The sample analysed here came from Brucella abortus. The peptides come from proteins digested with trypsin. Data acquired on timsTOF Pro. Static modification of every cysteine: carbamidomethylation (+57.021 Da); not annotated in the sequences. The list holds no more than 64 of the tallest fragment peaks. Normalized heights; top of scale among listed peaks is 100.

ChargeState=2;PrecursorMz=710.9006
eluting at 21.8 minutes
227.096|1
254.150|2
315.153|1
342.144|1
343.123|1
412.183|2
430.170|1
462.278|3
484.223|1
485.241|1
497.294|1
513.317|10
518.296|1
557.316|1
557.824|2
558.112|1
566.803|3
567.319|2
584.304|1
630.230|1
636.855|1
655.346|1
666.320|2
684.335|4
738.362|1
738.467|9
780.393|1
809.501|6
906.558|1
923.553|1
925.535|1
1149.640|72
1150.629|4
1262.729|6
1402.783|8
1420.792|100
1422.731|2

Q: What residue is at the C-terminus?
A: Residue: arginine (R).

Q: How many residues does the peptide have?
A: 14 residues in total.

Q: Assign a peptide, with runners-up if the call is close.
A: ASLPENAPKPAGLR
Reliability: 0.99

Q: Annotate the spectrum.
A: [(513.317, "y5"), (738.467, "y7"), (809.501, "y8"), (923.553, "y9"), (462.278, "y9^2+"), (1149.640, "y11"), (1262.729, "y12"), (780.393, "b8"), (254.150, "b3-H2O"), (666.320, "b7-NH3"), (1420.792, "parent"), (412.183, "internal PENA")]

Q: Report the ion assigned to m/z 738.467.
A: m/z 738.467 is identified as y7, representing the last 7 residues (PKPAGLR), charge 1+.